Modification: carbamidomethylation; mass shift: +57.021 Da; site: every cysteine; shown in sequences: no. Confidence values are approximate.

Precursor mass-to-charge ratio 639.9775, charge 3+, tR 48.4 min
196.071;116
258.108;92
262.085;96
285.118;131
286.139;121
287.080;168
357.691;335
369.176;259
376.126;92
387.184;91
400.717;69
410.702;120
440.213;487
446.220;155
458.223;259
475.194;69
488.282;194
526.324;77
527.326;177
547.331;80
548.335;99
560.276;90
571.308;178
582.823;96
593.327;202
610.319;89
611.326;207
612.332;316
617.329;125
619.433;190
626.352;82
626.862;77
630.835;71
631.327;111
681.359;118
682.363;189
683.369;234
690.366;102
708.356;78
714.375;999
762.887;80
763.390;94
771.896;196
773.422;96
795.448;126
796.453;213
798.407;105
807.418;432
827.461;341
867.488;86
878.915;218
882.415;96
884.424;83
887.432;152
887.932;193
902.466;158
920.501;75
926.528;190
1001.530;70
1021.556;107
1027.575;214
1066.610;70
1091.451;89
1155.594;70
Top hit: [Carbamyl]-TCAYTNHTVLPEALER (99%)
Modifications: carbamylation on the N-terminus
Error: +2.9 ppm
Backbone bonds with an ion: 11 of 15
Assigned peaks: y4 (488.282), y5 (617.329), y6 (714.375), y6++ (357.691), y7 (827.461), y8 (926.528), y9 (1027.575), y10++ (582.823), y12++ (690.366), y13++ (771.896), y14++ (807.418), y15++ (887.432), b3 (376.126), b9 (1091.451), y11-H2O++ (630.835), y11-NH3++ (631.327), y12-H2O++ (681.359), y13-H2O++ (762.887), y13-NH3++ (763.390), y14-H2O++ (798.407), y15-NH3++ (878.915), b2-H2O (287.080), y15++ isotope (887.932)

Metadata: Sample organism: Homo sapiens. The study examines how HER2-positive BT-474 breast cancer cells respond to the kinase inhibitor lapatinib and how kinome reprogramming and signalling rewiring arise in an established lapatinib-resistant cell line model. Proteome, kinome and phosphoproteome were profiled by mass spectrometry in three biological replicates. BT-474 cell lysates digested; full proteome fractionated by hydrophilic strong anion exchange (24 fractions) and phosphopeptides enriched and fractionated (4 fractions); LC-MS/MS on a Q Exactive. Experimental condition: strain: BT-474; material: cultured breast cancer cells; extract: full proteome, hydrophilic strong anion exchange fractionation; fraction: 11. Proteins were digested with trypsin. Which fragmentation method? HCD.